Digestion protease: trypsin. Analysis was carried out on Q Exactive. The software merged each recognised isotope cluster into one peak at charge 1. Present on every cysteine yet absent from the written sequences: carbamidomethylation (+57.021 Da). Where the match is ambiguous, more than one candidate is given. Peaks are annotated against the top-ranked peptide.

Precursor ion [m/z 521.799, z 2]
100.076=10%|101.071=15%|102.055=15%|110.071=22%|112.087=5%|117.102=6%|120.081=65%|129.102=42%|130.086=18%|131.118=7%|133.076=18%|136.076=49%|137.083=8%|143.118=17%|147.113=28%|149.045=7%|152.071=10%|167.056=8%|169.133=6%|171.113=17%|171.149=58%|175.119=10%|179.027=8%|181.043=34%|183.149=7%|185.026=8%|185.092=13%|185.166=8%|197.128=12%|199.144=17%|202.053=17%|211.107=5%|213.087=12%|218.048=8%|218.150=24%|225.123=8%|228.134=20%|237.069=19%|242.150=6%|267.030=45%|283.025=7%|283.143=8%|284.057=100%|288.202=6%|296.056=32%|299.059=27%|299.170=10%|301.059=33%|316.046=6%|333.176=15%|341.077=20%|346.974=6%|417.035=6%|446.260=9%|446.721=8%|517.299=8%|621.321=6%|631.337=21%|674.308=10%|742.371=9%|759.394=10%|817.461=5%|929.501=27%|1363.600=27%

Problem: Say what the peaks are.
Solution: 101.07: imm. Q | 129.10: y1-H2O | 130.09: y1-NH3 | 143.12: a2 | 147.11: y1 | 171.11: b2 | 218.15: y2 | 333.18: y3 | 446.26: y4 | 517.30: y5 | 631.34: y6 | 742.37: y7-NH3 | 759.39: y7 | 929.50: y9

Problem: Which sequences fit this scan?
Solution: IGLQNAIDAK
Conf.: high, 99%

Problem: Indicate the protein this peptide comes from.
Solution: Envoplakin (evplb, A0AC58J0P1), residues 1931 to 1940.

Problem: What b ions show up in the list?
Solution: b2.

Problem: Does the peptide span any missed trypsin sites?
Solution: No missed sites.

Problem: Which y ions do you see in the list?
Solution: y1, y2, y3, y4, y5, y6, y7 and y9.